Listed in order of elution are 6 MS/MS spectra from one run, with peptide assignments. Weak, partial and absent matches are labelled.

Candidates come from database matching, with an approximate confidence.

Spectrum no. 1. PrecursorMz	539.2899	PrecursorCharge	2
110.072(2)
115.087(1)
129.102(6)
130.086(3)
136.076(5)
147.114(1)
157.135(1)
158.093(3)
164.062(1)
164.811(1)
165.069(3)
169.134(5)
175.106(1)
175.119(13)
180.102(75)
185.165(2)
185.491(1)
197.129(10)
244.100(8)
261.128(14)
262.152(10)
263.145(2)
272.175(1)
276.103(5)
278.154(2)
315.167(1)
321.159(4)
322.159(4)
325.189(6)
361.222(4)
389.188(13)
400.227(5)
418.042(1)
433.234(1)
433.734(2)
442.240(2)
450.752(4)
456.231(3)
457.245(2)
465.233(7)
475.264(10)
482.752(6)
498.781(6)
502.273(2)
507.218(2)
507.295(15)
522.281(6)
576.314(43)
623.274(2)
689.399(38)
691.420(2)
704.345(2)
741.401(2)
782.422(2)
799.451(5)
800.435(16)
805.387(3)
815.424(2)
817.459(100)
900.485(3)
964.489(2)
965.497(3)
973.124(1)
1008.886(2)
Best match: LM(+15.99)QLTNVSR
Assignment confidence: 99%
Fragment matches: y1-NH3 = 158.093, y1 = 175.119, b2-CH4SO = 197.129, b2 = 261.128, y2 = 262.152, internal-M(+15.99)Q = 276.103, internal-TNV = 315.167, b3-CH4SO = 325.189, y3 = 361.222, b3 = 389.188, y7-H2O^2 = 400.227, y8-CH4SO^2 = 450.752, internal-QLTN = 457.245, y4 = 475.264, y8^2 = 482.752, b4 = 502.273, precursor-CH4SO^2 = 507.295, y5 = 576.314, y6 = 689.399, y7-H2O = 799.451, y7-NH3 = 800.435, y7 = 817.459, y8 = 964.489, y8 isotope = 965.497

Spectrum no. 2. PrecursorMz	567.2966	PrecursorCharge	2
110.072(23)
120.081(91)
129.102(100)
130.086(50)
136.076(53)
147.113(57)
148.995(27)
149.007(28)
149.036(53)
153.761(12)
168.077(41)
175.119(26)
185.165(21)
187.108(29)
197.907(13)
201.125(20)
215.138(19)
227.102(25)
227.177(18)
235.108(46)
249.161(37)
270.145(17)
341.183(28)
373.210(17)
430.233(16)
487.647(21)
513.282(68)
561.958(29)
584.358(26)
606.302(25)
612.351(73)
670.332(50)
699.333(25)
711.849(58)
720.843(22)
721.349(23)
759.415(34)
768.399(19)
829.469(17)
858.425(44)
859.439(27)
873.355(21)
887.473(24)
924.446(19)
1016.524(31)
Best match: not identified

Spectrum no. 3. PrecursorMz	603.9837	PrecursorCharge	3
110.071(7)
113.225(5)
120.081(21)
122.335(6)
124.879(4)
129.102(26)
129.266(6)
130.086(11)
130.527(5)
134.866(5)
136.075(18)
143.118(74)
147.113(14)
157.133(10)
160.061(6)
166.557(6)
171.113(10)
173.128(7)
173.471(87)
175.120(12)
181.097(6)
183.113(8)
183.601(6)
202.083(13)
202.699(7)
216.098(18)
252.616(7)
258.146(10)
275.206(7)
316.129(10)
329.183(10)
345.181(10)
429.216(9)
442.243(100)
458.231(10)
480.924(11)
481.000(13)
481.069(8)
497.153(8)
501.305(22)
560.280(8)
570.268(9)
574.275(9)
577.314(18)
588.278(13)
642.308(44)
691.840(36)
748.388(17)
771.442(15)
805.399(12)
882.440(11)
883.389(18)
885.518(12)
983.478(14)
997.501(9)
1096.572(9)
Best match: unknown

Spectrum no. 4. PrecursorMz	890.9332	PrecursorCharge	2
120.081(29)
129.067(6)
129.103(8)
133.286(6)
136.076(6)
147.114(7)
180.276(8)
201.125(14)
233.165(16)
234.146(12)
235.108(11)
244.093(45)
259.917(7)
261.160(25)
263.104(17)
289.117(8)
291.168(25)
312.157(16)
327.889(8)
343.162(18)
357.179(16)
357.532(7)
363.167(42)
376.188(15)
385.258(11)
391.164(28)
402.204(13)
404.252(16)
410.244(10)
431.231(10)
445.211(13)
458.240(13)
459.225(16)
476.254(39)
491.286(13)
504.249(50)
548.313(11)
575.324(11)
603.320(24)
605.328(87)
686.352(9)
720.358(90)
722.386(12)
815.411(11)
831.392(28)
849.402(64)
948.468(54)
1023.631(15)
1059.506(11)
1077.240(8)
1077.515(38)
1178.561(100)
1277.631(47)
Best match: unidentified

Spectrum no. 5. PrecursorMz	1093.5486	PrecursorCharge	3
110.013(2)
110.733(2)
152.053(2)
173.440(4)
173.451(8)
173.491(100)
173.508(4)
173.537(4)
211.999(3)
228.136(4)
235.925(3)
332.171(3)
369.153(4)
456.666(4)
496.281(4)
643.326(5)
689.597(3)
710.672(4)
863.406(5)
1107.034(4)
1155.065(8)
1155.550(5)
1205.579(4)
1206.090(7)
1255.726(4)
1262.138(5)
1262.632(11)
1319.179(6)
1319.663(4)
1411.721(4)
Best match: unidentified

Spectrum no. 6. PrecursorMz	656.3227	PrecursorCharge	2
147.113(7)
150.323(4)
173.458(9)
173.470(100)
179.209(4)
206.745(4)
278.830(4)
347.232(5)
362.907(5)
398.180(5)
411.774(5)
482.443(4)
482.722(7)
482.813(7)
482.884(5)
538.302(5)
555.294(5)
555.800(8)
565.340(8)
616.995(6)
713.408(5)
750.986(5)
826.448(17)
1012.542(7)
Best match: no reliable match

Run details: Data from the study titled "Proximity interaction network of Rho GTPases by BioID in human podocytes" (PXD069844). Derived from Homo sapiens. BioID proximity labelling in immortalized human podocytes with BirA-tagged RhoA, Rac1 and Cdc42 baits. Baits cover wild-type, nucleotide-free and constitutively active forms to map interactors of each nucleotide state. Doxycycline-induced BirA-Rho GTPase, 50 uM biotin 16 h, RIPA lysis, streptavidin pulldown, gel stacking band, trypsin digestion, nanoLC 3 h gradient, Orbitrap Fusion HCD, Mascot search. Recorded for this sample: material: immortalized podocytes, streptavidin pulldown; treatment: BioID bait Rac1; genotype: nucleotide-free mutant. The digesting enzyme was trypsin. Tandem mass spectra were obtained on Orbitrap Fusion.